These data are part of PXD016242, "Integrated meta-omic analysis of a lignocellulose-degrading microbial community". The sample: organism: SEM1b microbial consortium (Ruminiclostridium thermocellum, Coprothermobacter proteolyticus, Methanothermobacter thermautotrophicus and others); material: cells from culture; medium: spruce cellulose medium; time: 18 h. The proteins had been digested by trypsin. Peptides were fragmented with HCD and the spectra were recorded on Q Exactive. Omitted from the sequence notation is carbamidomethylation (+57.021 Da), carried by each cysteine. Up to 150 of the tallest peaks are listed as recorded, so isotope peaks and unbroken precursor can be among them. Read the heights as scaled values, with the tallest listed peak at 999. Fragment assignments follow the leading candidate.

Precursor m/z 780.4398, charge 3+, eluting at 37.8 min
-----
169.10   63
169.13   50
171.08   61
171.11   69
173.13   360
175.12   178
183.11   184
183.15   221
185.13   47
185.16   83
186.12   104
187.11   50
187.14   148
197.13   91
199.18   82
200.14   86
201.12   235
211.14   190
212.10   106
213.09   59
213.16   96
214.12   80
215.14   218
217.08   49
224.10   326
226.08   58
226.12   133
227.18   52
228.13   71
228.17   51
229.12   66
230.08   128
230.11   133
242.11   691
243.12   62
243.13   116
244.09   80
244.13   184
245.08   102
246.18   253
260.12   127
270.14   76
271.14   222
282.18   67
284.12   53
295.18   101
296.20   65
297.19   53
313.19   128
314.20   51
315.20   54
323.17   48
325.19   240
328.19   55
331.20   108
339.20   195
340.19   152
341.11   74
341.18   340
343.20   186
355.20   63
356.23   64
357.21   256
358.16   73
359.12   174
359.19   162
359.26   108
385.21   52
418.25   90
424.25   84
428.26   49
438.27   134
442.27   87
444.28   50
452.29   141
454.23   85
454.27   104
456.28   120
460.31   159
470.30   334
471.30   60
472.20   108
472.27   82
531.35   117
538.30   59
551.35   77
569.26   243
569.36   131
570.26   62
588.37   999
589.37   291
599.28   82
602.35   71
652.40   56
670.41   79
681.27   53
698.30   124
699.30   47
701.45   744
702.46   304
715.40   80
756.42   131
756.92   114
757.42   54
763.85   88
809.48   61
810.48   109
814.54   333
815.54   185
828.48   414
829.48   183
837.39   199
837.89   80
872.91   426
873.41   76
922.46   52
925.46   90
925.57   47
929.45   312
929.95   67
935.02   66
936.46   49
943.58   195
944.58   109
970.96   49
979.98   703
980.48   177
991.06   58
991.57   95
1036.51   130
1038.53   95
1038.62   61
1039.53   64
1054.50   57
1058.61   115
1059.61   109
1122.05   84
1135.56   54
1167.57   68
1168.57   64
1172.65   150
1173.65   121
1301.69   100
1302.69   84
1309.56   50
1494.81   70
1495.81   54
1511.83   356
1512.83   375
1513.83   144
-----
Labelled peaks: GAT-H2O internal (212.10) | y_2-H2O (228.17) | GAT internal (230.11) | b_3-H2O (242.11) | b_3-H2O 13C (243.12) | y_2 (246.18) | b_3 (260.12) | TVL-H2O internal (296.20) | TVL internal (314.20) | VLD internal (328.19) | a_4 (331.20) | PLE internal (340.19) | END-H2O internal (341.11) | b_4-H2O (341.18) | IGAT internal (343.20) | LDK internal (357.21) | DEL internal (358.16) | END internal (359.12) | b_4 (359.19) | y_3 (359.26) | a_5 (444.28) | PLEN internal (454.23) | b_5-H2O (454.27) | VLDK internal (456.28) | y_4 (460.31) | LDKL internal (470.30) | LDKL internal 13C (471.30) | LEND internal (472.20) | b_5 (472.27) | y_5 (531.35) | PLEND internal (569.26) | PLEND internal 13C (570.26) | y_6 (588.37) | y_6 13C (589.37) | PLENDE internal (698.30) | PLENDE internal 13C (699.30) | y_7 (701.45) | y_7 13C (702.46) | b_7 (715.40) | y_14++ (756.42) | y_14++ 13C (756.92) | y_14++ 13C2 (757.42) | y_8 (814.54) | y_8 13C (815.54) | b_8 (828.48) | b_8 13C (829.48) | y_9-H2O (925.57) | y_9 (943.58) | y_9 13C (944.58) | y_18++ (991.06) | y_18++ 13C (991.57) | b_10 (1038.62) | y_10 (1058.61) | y_10 13C (1059.61) | y_11 (1172.65) | y_11 13C (1173.65) | y_12 (1301.69) | y_12 13C (1302.69) | y_14-NH3 (1494.81) | y_14-NH3 13C (1495.81) | y_14 (1511.83) | y_14 13C (1512.83) | y_14 13C2 (1513.83)
Rank 1: ASTVLDKLPLENDELIGATIVK, secure
Modifications: none; Formula: C104H179N25O35; Calculated monoisotopic mass: 2338.2995 Da; Precursor mass error: -0.8 ppm; Bond coverage: 16 of 21; Protein: Chaperonin GroEL (groEL, B5Y894); Order not shown by the fragments: A1-T3, D6-K7, P9-L10, V21-K22